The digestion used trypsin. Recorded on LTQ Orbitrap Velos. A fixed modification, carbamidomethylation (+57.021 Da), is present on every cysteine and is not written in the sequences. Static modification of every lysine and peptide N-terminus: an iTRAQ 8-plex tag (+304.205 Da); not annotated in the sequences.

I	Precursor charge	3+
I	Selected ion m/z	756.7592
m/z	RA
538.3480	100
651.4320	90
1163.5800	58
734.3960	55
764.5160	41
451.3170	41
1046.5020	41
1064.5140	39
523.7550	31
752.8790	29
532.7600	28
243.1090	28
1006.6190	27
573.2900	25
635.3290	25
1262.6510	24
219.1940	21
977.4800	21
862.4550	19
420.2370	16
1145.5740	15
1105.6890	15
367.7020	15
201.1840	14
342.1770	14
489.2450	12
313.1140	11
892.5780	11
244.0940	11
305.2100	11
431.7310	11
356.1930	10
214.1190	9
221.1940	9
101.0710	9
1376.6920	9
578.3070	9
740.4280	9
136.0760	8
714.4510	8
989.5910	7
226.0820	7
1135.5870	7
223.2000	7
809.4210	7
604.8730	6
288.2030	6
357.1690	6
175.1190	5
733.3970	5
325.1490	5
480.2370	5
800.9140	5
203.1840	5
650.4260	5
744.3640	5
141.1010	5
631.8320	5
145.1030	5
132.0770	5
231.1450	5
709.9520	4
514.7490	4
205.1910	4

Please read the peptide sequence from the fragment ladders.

The precursor ion (m/z 756.7592, charge 3+) has a neutral mass of 2267.256 Da.

Reading the y ions from the C-terminus, with water plus a proton (19.018) as the start:
y1 451.3170: +432.2992 = K(+304.21)
y2 538.3480: +87.0310 = S
y3 651.4320: +113.0840 = L/I
y4 764.5160: +113.0840 = L/I
y5 892.5780: +128.0620 = Q
y6 1006.6190: +114.0410 = N
y7 1105.6890: +99.0700 = V
How far from the last y ion to MH+? 1162.57 = residues left unassigned

Starting from a proton (1.007), the b series reads from the N-terminus:
b1 420.2370: +419.2297 = D with the terminal +304.21
b3 578.3070: +158.0700 = a mass that would fit A + S, or G + T
b4 635.3290: +57.0220 = G
b5 734.3960: +99.0670 = V
b6 862.4550: +128.0590 = Q
b7 977.4800: +115.0250 = D
b8 1064.5140: +87.0340 = S
b9 1163.5800: +99.0660 = V
b10 1262.6510: +99.0710 = V
b11 1376.6920: +114.0410 = N

These singly charged ions give only part of the sequence: D[158.0700]GVQDSVVNQLLSK. Read L as L or I.

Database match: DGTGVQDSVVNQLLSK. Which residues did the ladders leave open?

- GT: calculated 158.069, observed 158.0700
Peptide mass: 2267.258 Da (calculated).

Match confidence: 0.99
Interpreted peaks: y1 = 451.3170; y2 = 538.3480; y3 = 651.4320; y4 = 764.5160; y5 = 892.5780; y6 = 1006.6190; y7 = 1105.6890; b1 = 420.2370; b3 = 578.3070; b4 = 635.3290; b5 = 734.3960; b6 = 862.4550; b7 = 977.4800; b8 = 1064.5140; b9 = 1163.5800; b10 = 1262.6510; b11 = 1376.6920; y6-NH3 = 989.5910; b8-H2O = 1046.5020; b9-H2O = 1145.5740; a9 = 1135.5870; internal VN = 214.1190; internal NQ = 243.1090; internal QD = 244.0940; internal VNQ = 342.1770; internal NQL = 356.1930; immonium Q = 101.0710; tag ion = 305.2100